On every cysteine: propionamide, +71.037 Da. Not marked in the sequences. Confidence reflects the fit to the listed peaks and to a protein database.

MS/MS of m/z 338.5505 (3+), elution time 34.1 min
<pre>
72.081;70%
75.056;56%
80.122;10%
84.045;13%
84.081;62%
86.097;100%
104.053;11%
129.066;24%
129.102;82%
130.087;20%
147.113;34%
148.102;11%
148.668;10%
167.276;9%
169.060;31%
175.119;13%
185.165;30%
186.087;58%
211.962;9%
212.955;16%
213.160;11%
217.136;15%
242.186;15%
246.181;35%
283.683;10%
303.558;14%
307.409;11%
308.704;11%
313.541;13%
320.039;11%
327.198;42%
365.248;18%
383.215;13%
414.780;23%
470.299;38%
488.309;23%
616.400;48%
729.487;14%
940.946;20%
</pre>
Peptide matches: {"GQVLKLEVK": "secure"}
Modifications: none; Molecular formula: C46H84N12O13; Share of listed intensity explained: 70%; Protein match: ATP synthase peripheral stalk subunit OSCP, mitochondrial (ATP5PO, P13621)
Ion assignments:
m/z 72.081: imm V
m/z 84.045: imm E-18
m/z 84.081: imm K-17
m/z 86.097: imm L/I
m/z 129.102: y1-18
m/z 130.087: y1-17
m/z 147.113: y1
m/z 169.060: b2-17
m/z 185.165: int VL-28
m/z 186.087: b2
m/z 213.160: int VL
m/z 242.186: int LK
m/z 246.181: y2
m/z 308.704: y5^2
m/z 365.248: y6^2
m/z 414.780: y7^2
m/z 470.299: y4-18
m/z 488.309: y4
m/z 616.400: y5
m/z 729.487: y6

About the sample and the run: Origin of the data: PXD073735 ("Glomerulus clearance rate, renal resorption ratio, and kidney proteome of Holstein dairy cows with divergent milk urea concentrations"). The origin of the sample is Bos taurus. Sample conditions: strain: German Holstein; material: kidney cortex and medulla; medium: total mixed ration, 15% crude protein. The proteins had been digested by trypsin. Instrument used: Q Exactive HF.